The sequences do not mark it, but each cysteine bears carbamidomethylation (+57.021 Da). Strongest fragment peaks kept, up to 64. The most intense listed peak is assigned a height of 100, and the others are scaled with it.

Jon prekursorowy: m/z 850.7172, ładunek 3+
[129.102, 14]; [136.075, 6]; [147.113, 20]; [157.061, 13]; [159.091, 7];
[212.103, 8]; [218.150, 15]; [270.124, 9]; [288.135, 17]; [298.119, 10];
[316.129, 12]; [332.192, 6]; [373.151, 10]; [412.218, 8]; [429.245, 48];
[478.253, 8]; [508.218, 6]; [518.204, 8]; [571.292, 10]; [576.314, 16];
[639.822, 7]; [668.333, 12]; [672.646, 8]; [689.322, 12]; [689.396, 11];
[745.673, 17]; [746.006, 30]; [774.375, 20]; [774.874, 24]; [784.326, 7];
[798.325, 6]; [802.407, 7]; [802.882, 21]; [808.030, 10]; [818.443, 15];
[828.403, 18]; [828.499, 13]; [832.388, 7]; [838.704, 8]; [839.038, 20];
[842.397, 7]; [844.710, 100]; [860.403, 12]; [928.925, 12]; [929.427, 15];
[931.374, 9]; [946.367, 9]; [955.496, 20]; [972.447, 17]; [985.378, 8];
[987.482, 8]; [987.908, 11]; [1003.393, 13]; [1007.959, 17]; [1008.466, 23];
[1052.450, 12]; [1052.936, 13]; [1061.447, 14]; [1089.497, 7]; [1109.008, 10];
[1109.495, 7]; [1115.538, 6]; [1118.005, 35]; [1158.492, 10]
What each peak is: 136.075 -> immonium Y; 159.091 -> immonium W; 212.103 -> int PN; 288.135 -> a2; 298.119 -> b2-H2O; 316.129 -> b2; 373.151 -> b3; 518.204 -> b4-H2O; 668.333 -> y11 2+; 745.673 -> y20 3+; 746.006 -> y20 3+ 13C; 774.375 -> y13 2+; 774.874 -> y13 2+ 13C; 802.882 -> y14 2+; 844.710 -> precursor-H2O 3+; 860.403 -> y15 2+; 928.925 -> y16 2+; 929.427 -> y16 2+ 13C; 946.367 -> b8; 972.447 -> y17 2+; 985.378 -> b9-H2O; 1003.393 -> b9; 1007.959 -> y18 2+; 1008.466 -> y18 2+ 13C; 1089.497 -> y19 2+; 1109.008 -> y20-H2O 2+; 1109.495 -> y20-NH3 2+; 1118.005 -> y20 2+
Call: EWGYASHN[Deamidated]GPDHWHELFPNAKG [90%]
Error: +5.8 ppm; Backbone bonds with an ion: 9 of 21; Protein match: Carbonic anhydrase 3 (CA3, P07451); Residues: 4-25; Taxon: Homo sapiens; Precursor neutral mass: 2549.130 Da

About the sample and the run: In terms of species, the sample is from Homo sapiens. Conditions of this sample: clinical group: histologically normal; time: adult; material: esophagus; extract: basic reversed-phase peptide fractionation; method: basic reversed-phase fractionation, LTQ Orbitrap Velos; fraction: 22. Fragmentation technique: HCD.